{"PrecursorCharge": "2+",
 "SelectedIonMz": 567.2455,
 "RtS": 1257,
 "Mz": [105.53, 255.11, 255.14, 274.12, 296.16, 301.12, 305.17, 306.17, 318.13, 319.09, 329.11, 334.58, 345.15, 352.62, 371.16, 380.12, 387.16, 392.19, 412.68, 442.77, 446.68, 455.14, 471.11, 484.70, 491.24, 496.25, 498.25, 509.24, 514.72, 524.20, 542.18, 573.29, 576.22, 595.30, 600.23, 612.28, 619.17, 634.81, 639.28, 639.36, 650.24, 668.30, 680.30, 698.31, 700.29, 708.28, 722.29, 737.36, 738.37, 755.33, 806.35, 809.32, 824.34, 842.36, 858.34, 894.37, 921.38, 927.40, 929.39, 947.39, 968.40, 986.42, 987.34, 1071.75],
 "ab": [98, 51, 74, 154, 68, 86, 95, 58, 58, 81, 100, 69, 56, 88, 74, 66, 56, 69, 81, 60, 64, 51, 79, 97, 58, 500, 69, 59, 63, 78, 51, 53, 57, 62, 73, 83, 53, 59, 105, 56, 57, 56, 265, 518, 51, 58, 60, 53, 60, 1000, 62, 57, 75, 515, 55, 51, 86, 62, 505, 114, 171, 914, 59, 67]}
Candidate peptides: {"FGSSGSDSSFR": "99%"}
Mods: none
Calculated mass: 1132.4785 Da
Share of listed intensity explained: 58%
Backbone bonds with an ion: 6 of 10
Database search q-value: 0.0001
Peak labels: 755.33 = y7; 986.42 = y10; 698.31 = y6; 842.36 = y8; 929.39 = y9; 496.25 = y4; 680.30 = y6-H2O; 968.40 = y10-H2O; 274.12 = b3-H2O; 484.70 = y10-H2O++; 412.68 = y8-H2O++; 824.34 = y8-H2O

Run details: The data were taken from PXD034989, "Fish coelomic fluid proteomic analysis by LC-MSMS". Digestion of the proteins employed trypsin. Instrument = timsTOF Pro.